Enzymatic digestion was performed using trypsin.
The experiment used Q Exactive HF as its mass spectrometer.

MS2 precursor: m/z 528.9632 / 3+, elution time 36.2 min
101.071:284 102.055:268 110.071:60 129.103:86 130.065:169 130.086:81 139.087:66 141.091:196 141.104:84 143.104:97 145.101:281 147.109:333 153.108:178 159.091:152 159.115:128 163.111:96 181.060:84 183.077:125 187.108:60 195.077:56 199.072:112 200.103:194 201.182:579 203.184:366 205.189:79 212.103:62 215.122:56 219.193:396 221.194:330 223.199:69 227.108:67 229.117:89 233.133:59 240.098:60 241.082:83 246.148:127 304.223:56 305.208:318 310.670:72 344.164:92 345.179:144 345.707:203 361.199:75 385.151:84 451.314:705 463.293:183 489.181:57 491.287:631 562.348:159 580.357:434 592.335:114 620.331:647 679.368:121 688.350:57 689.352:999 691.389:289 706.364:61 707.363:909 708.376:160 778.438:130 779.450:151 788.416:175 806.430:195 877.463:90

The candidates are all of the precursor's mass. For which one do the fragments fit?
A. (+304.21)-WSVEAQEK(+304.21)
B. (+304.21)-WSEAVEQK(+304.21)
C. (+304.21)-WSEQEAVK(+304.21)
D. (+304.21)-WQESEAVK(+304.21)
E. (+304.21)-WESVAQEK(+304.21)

Pick E, (+304.21)-WESVAQEK(+304.21). Series b and y, matched ions: 6 for A, 4 for B, 3 for C, 2 for D and 8 for E.

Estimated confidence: almost certain
Fragment matches:
101.071 → immonium Q
102.055 → immonium E
159.091 → immonium W
187.108 → internal-SV
200.103 → internal-AQ
305.208 → cleaved tag
345.707 → y3-H2O++
451.314 → y1
463.293 → a1
491.287 → b1
562.348 → y2-H2O
580.357 → y2
592.335 → a2
620.331 → b2
679.368 → a3
689.352 → b3-H2O
691.389 → y3-NH3
707.363 → b3
778.438 → a4
779.450 → y4
788.416 → b4-H2O
806.430 → b4
877.463 → b5